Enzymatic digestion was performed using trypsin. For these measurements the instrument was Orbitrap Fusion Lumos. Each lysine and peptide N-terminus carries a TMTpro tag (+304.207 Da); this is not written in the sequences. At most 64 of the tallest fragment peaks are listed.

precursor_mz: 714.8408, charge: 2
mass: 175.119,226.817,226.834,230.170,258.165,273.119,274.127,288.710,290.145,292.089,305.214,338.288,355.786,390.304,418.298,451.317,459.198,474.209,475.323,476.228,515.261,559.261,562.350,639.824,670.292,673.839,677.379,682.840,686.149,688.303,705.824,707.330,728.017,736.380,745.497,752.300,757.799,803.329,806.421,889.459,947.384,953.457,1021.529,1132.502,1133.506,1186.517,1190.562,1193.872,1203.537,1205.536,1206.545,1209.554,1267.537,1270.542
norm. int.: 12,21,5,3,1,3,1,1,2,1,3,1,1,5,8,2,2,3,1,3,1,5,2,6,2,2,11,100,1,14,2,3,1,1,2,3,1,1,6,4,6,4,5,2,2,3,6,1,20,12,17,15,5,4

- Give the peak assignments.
  175.119 [y1], 273.119 [y2-17], 290.145 [y2], 305.214 [tag ion], 390.304 [a1], 418.298 [b1], 459.198 [y3-17], 475.323 [b2], 476.228 [y3], 559.261 [y4-64], 562.350 [b3], 677.379 [b4], 682.840 [p-64(2+)], 688.303 [y5-64], 752.300 [y5], 803.329 [y6-64], 806.421 [b5], 889.459 [b6-64], 947.384 [y8-64], 953.457 [b6], 1190.562 [b8-64]

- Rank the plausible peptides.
  IGSDEM[Oxidation]WDR, 99%

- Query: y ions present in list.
  y1, y2, y3 and y5.